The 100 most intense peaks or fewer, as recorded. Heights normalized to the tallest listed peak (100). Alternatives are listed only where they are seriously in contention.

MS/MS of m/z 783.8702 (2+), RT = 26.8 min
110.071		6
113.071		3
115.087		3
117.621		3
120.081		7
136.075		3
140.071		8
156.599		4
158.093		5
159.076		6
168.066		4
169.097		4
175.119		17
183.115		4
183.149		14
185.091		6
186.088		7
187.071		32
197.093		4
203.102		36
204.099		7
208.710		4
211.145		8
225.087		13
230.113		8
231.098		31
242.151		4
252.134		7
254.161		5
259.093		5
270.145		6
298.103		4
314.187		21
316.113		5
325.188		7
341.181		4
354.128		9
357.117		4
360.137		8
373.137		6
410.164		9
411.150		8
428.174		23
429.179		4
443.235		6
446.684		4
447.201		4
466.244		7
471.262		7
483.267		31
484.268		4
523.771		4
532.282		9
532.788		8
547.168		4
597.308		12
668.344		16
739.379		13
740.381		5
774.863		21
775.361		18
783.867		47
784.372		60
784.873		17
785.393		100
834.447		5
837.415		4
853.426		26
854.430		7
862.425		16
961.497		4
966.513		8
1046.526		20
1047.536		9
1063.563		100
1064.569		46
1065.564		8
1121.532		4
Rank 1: GEEGMPLNAANPRPN
Match confidence: 99%
Modifications: none
Molecular formula: C64H103N21O23S
Calculated mass: 1565.7256 Da
Mass error: +0.1 ppm
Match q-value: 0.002
Termini: one end was not made by the enzyme
Residues whose order the peaks leave open: G1-E2, P12-R13, P14-N15
Fragment matches: 230.113 [y2], 483.267 [y4], 597.308 [y5], 668.344 [y6], 739.379 [y7], 853.426 [y8], 966.513 [y9], 1063.563 [y10], 532.282 [y10²⁺], 187.071 [b2], 316.113 [b3], 373.137 [b4], 466.244 [y4-NH3], 1046.526 [y10-NH3], 523.771 [y10-NH3²⁺], 298.103 [b3-H2O], 159.076 [a2], 774.863 [p-H2O²⁺], 783.867 [p²⁺], 158.093 [internal NA-CO], 183.149 [internal PL-CO], 186.088 [internal NA], 211.145 [internal PL], 231.098 [internal EE-CO], 254.161 [internal PR], 259.093 [internal EE], 325.188 [internal PLN], 484.268 [y4 isotope], 532.788 [y10²⁺ isotope], 740.381 [y7 isotope], 775.361 [p-H2O²⁺ isotope], 784.372 [p²⁺ isotope], 784.873 [p²⁺ 2nd isotope], 854.430 [y8 isotope], 1047.536 [y10-NH3 isotope], 1064.569 [y10 isotope], 1065.564 [y10 2nd isotope]

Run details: The digesting enzyme was trypsin. Fragmentation was carried out by HCD, with Q Exactive as the instrument.